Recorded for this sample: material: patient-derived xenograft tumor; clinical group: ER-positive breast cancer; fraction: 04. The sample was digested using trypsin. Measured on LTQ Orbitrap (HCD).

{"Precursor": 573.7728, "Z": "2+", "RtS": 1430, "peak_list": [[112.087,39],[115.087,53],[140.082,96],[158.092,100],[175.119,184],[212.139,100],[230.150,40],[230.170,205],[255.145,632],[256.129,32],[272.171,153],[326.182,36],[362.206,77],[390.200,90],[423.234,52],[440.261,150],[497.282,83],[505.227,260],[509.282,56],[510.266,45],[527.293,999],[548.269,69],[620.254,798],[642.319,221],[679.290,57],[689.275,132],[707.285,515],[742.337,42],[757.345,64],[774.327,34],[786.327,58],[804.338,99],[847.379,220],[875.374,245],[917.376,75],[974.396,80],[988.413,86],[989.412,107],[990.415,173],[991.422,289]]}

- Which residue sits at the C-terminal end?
  Arginine (R)

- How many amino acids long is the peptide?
  The peptide is 8 residues long.

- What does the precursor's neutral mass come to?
  Neutral mass = 2 × (m/z − 1.00728) = 1145.531 Da.

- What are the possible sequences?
  (+229.16)-C(+57.02)DDSPAPR
Match probability: 99%
Close rivals: nothing close

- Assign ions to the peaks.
  112.087,immonium R-NH3
158.092,y1-NH3
175.119,y1
230.170,tag ion
255.145,y2-NH3
256.129,internal SPA
272.171,y2
326.182,y3-NH3
362.206,a1
390.200,b1
423.234,y4-NH3
440.261,y4
505.227,b2
509.282,y5-H2O
510.266,y5-NH3
527.293,y5
620.254,b3
642.319,y6
679.290,a4
689.275,b4-H2O
707.285,b4
757.345,y7
786.327,b5-H2O
804.338,b5
847.379,a6
875.374,b6

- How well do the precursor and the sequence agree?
  A theoretical m/z of 573.7742 puts the error at -2.4 ppm.

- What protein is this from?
  Regulator of nonsense transcripts 3A (UPF3A, Q9H1J1, Homo sapiens), residues 420 to 427.